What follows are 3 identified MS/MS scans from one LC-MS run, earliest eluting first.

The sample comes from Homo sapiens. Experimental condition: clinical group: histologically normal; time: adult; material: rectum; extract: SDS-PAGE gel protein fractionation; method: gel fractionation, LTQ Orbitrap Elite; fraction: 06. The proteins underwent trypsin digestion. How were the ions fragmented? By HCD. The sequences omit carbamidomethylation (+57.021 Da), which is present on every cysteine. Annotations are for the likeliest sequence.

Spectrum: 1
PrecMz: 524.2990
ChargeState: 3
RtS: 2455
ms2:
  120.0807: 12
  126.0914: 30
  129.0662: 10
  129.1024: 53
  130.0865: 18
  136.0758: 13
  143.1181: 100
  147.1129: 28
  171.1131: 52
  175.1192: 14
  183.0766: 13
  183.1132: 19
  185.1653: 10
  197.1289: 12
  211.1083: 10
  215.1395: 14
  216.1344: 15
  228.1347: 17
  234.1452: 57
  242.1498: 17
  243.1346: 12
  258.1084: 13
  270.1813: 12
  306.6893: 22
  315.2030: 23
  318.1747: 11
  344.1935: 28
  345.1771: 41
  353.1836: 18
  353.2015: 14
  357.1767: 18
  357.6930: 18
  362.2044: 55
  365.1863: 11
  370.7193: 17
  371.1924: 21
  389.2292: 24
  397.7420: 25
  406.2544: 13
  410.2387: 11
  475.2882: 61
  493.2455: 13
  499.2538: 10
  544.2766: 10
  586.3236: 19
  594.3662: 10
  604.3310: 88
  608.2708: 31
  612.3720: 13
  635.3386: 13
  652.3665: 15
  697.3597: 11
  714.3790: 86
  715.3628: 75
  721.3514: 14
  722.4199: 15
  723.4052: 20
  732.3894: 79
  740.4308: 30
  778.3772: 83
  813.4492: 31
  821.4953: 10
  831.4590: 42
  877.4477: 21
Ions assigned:
* 143.12 = a1+
* 604.33 = y5+
* 714.38 = y6-H2O+
* 732.39 = y6+
* 715.36 = y6-NH3+
* 475.29 = y4+
* 234.15 = y2+
* 362.20 = y3+
* 129.10 = y1-H2O+
* 171.11 = b1+
* 831.46 = y7+
* 345.18 = y3-NH3+
* 813.45 = y7-H2O+
* 740.43 = b6+
* 344.19 = y3-H2O+
* 147.11 = y1+
* 306.69 = b5++
* 371.19 = int(QEL)
* 723.41 = b6-NH3+
* 586.32 = y5-H2O+
* 130.09 = y1-NH3+
* 357.69 = y6-H2O++
* 353.18 = int(QEL-H2O)
* 357.18 = int(VQE)
* 242.15 = int(LQ)
* 370.72 = b6++
* 228.13 = int(QV)
* 722.42 = b6-H2O+
* 216.13 = y2-H2O+
* 215.14 = int(LE-CO)
* 258.11 = int(QE)
* 612.37 = b5+
* 243.13 = int(LE)
* 821.50 = b7-H2O+
* 499.25 = int(QELQ)
* 594.37 = b5-H2O+
Best hit: (ac)-KKLEAQVQELQSK - 0.99

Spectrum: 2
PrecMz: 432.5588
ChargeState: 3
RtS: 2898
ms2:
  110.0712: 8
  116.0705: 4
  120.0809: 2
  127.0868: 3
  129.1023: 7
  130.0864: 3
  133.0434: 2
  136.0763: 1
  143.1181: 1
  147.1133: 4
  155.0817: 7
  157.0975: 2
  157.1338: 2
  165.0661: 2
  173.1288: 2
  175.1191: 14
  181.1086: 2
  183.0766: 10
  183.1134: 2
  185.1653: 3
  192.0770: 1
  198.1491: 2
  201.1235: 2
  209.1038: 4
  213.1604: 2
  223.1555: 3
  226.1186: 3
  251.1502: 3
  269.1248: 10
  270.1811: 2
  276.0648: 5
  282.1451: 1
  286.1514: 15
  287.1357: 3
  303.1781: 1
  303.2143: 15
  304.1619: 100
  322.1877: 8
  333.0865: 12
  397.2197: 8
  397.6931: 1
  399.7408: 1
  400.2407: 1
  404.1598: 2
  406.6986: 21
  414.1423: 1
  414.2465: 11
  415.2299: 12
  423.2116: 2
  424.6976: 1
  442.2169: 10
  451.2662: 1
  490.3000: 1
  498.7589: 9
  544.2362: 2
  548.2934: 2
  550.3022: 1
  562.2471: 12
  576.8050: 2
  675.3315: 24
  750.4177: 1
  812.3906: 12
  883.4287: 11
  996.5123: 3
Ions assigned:
* 304.16 = y2+
* 675.33 = y5+
* 406.70 = y6++
* 286.15 = y2-H2O+
* 175.12 = y1+
* 562.25 = y4+
* 812.39 = y6+
* 883.43 = y7+
* 442.22 = y7++
* 183.08 = b2-H2O+
* 498.76 = y8++
* 110.07 = imm(H)
* 322.19 = int(LAH)
* 129.10 = int(GV-CO)
* 209.10 = int(AH)
* 116.07 = a1+
* 996.51 = y8+
* 185.17 = int(VL-CO)
* 251.15 = int(HL)
* 287.14 = y2-NH3+
* 223.16 = int(HL-CO)
* 576.81 = y10++
* 213.16 = int(VL)
* 548.29 = y9++
* 544.24 = y4-H2O+
* 270.18 = int(GVL)
* 181.11 = int(AH-CO)
* 157.10 = int(GV)
* 282.15 = b3-H2O+
* 397.69 = y6-H2O++
Best hit: (ac)-TGVLAHLEEER - 0.99

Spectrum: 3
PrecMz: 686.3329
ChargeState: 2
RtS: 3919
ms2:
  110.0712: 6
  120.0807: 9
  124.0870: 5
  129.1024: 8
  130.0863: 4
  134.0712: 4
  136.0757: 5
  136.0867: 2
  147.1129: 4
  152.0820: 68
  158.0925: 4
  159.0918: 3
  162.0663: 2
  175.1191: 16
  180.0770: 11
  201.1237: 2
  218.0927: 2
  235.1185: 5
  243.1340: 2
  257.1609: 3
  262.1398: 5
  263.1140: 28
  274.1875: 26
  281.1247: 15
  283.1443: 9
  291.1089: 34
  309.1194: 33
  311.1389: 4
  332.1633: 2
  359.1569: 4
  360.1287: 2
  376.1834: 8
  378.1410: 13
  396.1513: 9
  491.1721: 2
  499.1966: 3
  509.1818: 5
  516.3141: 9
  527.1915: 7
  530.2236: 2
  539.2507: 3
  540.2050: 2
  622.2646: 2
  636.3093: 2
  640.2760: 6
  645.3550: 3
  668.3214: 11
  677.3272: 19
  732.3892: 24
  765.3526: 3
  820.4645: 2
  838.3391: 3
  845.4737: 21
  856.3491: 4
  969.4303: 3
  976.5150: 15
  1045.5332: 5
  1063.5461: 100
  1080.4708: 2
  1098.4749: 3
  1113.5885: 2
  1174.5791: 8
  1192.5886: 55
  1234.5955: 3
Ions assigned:
* 1063.55 = y9+
* 152.08 = a1+
* 1192.59 = y10+
* 291.11 = b2-H2O+
* 309.12 = b2+
* 274.19 = y2+
* 732.39 = y6+
* 845.47 = y7+
* 677.33 = prec-H2O++
* 175.12 = y1+
* 281.12 = a2+
* 976.52 = y8+
* 378.14 = b3-H2O+
* 180.08 = b1+
* 516.31 = y4+
* 396.15 = b3+
* 1174.58 = y10-H2O+
* 527.19 = b4+
* 110.07 = imm(H)
* 640.28 = b5+
* 1045.53 = y9-H2O+
* 509.18 = b4-H2O+
* 856.35 = b7+
* 158.09 = y1-NH3+
* 645.36 = y5+
* 838.34 = b7-H2O+
* 257.16 = y2-NH3+
* 969.43 = b8+
* 499.20 = a4+
* 1098.47 = b9+
* 243.13 = int(EL)
* 201.12 = int(IS)
* 622.26 = b5-H2O+
* 332.16 = int(SMI)
* 1080.47 = b9-H2O+
Best hit: (ac)-HESMISELEVR - 0.99